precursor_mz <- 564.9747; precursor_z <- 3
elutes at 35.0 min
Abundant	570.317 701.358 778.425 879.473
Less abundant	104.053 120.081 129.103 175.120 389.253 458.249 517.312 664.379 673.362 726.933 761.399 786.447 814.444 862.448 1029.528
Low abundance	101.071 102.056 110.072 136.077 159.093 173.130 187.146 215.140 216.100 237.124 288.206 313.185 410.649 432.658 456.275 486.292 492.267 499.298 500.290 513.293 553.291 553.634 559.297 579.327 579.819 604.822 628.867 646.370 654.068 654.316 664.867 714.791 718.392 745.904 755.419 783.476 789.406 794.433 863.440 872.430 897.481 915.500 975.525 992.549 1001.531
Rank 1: RWLGGMLTNFQTIR (confidence 99%)
PTMs: none
Elemental formula: C76H121N23O19S
Monoisotopic mass: 1691.8930 Da
Explained intensity: 79%
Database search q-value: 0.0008
Observed mass: 1691.902 Da
Peptide ends: one end was not made by the enzyme
Residues the ladder does not order: R1-L3
Fragment matches: 701.358 = b6; 570.317 = b5; 778.425 = y6; 879.473 = y7; 517.312 = y4; 664.379 = y5; 814.444 = b7; 673.362 = a6; 120.081 = imm(F); 389.253 = y3; 786.447 = a7; 104.053 = imm(M); 175.120 = y1; 862.448 = y7-NH3; 761.399 = y6-NH3; 458.249 = b8++; 1029.528 = b9; 553.291 = b5-NH3; 216.100 = int TN; 500.290 = y4-NH3; 559.297 = precursor-NH3+++; 897.481 = b8-H2O; 975.525 = y8-NH3; 187.146 = int LT-CO; 456.275 = b3; 215.140 = int LT; 288.206 = y2; 159.093 = imm(W); 646.370 = y5-H2O; 992.549 = y8; 499.298 = y4-H2O; 513.293 = b4; 101.071 = imm(Q)

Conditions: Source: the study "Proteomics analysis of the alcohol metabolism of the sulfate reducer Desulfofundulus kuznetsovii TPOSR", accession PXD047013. This sample is of Desulfofundulus sp. TPOSR origin. Sample conditions: strain: TPOSR (DSM 110707); genome: GCF_011393055.1; material: cells; treatment: lactate (20 mM) as electron donor; time: mid-exponential phase. The proteins were cleaved with trypsin. Which instrument and fragmentation? Orbitrap Exploris 480 and HCD.